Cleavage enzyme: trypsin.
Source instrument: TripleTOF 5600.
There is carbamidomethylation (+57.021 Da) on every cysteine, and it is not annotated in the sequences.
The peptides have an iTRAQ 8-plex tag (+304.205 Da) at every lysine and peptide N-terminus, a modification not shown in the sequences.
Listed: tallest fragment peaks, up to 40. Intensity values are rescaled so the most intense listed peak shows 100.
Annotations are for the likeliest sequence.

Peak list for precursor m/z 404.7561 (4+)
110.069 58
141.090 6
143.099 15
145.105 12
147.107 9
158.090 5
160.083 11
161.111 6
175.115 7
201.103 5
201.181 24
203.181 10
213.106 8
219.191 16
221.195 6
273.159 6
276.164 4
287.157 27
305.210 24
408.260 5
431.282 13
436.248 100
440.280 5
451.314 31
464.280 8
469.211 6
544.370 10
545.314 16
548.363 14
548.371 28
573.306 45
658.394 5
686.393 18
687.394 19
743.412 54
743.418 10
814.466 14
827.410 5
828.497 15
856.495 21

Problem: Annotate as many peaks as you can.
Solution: imm H 110.069, b2++ 287.157, whole tag 305.210, a1 408.260, b1 436.248, y1 451.314, a2 545.314, y2 548.371, b2 573.306, a3 658.394, b3 686.393, b4 743.418, a5 828.497, b5 856.495

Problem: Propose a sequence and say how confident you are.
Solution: MHLGLVIPK
ID confidence: 99%

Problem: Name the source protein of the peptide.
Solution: Aspartyl/asparaginyl beta-hydroxylase (Asph, Q8BSY0), residues 672 to 680.

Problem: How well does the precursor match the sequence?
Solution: Computed m/z 404.7599, giving -9.4 ppm error.

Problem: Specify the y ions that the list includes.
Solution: y1 and y2.

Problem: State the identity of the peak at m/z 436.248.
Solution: m/z 436.248 is assigned as b1, that is, the first residue (M), charge 1+.